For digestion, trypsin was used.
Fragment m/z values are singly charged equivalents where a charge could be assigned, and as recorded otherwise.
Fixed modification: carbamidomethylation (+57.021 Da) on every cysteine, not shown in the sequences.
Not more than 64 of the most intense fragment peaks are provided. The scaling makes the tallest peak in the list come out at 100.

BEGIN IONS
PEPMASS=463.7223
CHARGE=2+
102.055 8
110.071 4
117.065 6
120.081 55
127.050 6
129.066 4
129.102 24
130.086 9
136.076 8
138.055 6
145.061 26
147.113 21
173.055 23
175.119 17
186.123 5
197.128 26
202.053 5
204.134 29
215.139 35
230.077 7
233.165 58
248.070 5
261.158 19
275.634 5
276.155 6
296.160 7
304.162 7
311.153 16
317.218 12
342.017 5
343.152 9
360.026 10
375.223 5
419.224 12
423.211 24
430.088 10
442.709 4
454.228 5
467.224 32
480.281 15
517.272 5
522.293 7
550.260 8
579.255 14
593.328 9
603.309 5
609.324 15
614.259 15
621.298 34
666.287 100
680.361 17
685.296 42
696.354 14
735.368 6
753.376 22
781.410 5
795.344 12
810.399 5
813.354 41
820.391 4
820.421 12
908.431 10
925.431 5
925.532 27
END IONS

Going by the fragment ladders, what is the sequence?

Precursor record: m/z 463.7223 | charge 2+ | neutral mass 925.430 Da.

Beginning at water plus a proton (19.018), read the y ions from the C-terminus:
y1 147.113: +128.095 = K
y? 419.224: +272.111 = an unassigned stretch
y? 579.255: +160.031 = C(+57.02)
y? 813.354: +234.099 = a gap that may be A + Y, or F + S, or H + P (this step gives no order)
Spacing between the final y ion and MH+: 113.08 = L/I

Reading from the N-terminal end, the b series starts at a proton (1.007):
b2 261.158: +260.151 = a gap that may be F + L/I (this step gives no order)
b? 666.287: +405.129 = an unassigned stretch
Step from the final b ion to the whole peptide (MH+ - H2O): 242.14 = a gap that may be E + L/I, or K + N (this step gives no order)

The complement of y 813.354 lies 147.07 from b 261.158: F
The complement of y 579.255 lies 87.03 from b 261.158: S
The complement of y 419.224 lies 158.07 from b 666.287: a gap that may be A + S, or G + T (this step gives no order)
The complement of y 147.113 lies 114.04 from b 666.287: N

From these steps alone: LFSC<158.07>NK. L is written for L/I.

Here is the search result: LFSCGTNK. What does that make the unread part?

- GT: calculated 158.069, observed 158.07
The peptide's calculated mass is 925.433 Da.

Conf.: 0.98
Identified fragments: y1 (147.113) | y4 (419.224) | y5 (579.255) | y7 (813.354) | b2 (261.158) | b6 (666.287) | y1-H2O (129.102) | y1-NH3 (130.086) | y7-H2O (795.344) | a2 (233.165) | imm F (120.081)
Likely co-fragmented peptide: DGGSEYLGK [z=2] - b2 (173.055) | y2 (204.134) | b3 (230.077) | y3 (317.218) | y4 (480.281) | y5 (609.324) | y6 (696.354) | y7 (753.376) | y8 (810.399)